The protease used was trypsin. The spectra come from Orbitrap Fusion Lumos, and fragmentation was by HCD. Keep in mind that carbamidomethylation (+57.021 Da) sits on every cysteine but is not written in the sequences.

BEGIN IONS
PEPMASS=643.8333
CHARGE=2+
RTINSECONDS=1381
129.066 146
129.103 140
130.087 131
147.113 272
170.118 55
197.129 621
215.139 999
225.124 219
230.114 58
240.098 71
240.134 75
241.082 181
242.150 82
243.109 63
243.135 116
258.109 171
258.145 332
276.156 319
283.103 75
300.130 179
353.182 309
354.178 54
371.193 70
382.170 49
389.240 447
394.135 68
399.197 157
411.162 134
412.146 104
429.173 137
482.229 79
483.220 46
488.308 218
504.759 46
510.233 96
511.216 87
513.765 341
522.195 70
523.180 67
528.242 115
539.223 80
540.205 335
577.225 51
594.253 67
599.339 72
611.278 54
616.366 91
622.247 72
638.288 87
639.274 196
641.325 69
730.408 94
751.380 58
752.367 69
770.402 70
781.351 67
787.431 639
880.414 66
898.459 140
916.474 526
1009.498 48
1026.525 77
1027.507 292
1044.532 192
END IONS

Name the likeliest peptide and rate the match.
EIQEGNQVIEK (0.99)

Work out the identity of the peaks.
  129.103 y1-18
  130.087 y1-17
  147.113 y1
  215.139 a2
  225.124 b2-18
  230.114 int QE-28
  240.098 int QE-18
  242.150 int IQ
  243.109 int NQ
  243.135 b2
  258.109 int QE
  258.145 y2-18
  276.156 y2
  300.130 int GNQ
  353.182 b3-18
  371.193 b3
  389.240 y3
  399.197 int GNQV
  429.173 int QEGN
  482.229 b4-18
  488.308 y4
  513.765 y9-18^2+
  599.339 y5-17
  616.366 y5
  730.408 y6
  770.402 y7-17
  781.351 b7-18
  787.431 y7
  880.414 b8-18
  898.459 y8-18
  916.474 y8
  1026.525 y9-18
  1027.507 y9-17
  1044.532 y9

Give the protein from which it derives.
DNA-directed RNA polymerase subunit beta' (rpoC, Q2RFP0), residues 786 to 796 (other genes whose proteins hold it: 1).

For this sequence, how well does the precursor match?
The deviation from the calculated m/z of 643.8330 is +0.5 ppm.

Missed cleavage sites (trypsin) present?
Zero missed sites.